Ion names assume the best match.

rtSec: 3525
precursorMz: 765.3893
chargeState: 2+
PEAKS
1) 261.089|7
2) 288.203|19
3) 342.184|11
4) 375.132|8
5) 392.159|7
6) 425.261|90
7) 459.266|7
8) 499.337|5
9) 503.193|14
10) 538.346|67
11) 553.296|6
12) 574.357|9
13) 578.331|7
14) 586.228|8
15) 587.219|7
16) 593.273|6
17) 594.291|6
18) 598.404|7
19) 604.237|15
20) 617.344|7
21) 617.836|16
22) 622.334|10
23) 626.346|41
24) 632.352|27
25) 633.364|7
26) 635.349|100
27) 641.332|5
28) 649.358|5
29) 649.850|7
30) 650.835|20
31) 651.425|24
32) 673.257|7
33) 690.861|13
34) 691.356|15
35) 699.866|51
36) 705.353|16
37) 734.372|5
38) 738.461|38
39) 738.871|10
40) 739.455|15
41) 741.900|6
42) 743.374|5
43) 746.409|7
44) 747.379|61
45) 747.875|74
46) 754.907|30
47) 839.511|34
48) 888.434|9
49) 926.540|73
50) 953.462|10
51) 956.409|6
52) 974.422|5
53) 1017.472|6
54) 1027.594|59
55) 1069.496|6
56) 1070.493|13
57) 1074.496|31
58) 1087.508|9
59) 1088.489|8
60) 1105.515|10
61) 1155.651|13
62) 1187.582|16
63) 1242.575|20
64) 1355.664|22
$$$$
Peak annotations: 261.09 [b2], 288.20 [y2], 375.13 [b3], 425.26 [y3], 503.19 [b4], 538.35 [y4], 578.33 [y10(2+)], 586.23 [b5-H2O], 587.22 [b5-NH3], 604.24 [b5], 626.35 [y11-H2O(2+)], 635.35 [y11(2+)], 651.43 [y5], 673.26 [b6-H2O], 690.86 [y12-H2O(2+)], 691.36 [y12-NH3(2+)], 699.87 [y12(2+)], 738.46 [y6], 839.51 [y7], 926.54 [y8], 974.42 [b9-H2O], 1027.59 [y9], 1087.51 [b10-H2O], 1088.49 [b10-NH3], 1105.52 [b10], 1155.65 [y10], 1242.58 [b11], 1355.66 [b12]
Proposed peptide: MENQTSTSLLHIR 99%
Monoisotopic mass: 1528.7668 Da | Precursor error: -1.8 ppm | Matched intensity: 61% | Backbone bonds with an ion: 12 of 12

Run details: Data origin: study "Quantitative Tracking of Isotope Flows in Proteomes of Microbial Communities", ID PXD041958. The study develops a proteomic stable isotope probing method that identifies and quantifies 15N incorporation into thousands of proteins from microbial community samples. It was validated with acid mine drainage biofilm standards of known 15N enrichment and then used to follow 15N flow from established into regrowing biofilms over time. These runs are repeat injections of one dynamic SIP sample at the first time point. Chemoautotrophic acid mine drainage biofilms grown in laboratory bioreactors with (15NH4)2SO4 as nitrogen source; whole-cell protein extract digested and analysed by LC-MS/MS on an LTQ Orbitrap Velos with Orbitrap MS2. Recorded for this sample: organism: acid mine drainage microbial community; material: biofilm; time: time point 0; setting: laboratory bioreactor, 40 °C, aerobic. Digestion: trypsin. Spectra from LTQ Orbitrap Velos, fragmentation method CID.